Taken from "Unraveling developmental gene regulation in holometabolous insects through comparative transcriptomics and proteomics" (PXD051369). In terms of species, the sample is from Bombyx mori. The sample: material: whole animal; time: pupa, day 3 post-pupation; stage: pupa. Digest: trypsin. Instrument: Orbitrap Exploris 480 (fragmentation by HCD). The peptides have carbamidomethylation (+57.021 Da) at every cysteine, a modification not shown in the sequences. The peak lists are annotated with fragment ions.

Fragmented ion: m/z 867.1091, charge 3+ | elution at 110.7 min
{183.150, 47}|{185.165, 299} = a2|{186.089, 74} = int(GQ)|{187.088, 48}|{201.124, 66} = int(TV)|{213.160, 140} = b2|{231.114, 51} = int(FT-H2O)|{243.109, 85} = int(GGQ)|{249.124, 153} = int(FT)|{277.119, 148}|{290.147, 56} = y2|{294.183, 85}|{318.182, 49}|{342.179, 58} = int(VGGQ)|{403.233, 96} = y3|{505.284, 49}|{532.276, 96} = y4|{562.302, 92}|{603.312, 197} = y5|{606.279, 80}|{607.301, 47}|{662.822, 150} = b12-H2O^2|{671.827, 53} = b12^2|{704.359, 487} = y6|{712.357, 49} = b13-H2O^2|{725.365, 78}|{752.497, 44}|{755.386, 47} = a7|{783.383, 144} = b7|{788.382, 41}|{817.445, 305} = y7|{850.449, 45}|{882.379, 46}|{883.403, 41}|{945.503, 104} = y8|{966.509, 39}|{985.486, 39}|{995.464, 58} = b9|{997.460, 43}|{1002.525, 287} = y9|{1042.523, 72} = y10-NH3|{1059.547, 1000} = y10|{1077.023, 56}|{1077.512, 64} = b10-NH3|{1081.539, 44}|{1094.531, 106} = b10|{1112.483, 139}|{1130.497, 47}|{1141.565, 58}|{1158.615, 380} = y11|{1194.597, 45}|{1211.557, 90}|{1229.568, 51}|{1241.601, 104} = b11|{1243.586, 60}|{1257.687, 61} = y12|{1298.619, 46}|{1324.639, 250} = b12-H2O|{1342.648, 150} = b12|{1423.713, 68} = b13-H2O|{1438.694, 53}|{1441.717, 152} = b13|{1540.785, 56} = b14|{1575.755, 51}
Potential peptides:
  LVDNGFHPDVFTVVGGQLTAEIDR, probability 99%
Elemental formula: C116H179N31O37; Intensity explained: 75%; Cleavages seen: 16 of 23; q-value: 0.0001; Organism: Bombyx mori; Precursor neutral mass: 2598.305 Da; Residues whose order the peaks leave open: L1-V2, D3-H7, P8-D9, D23-R24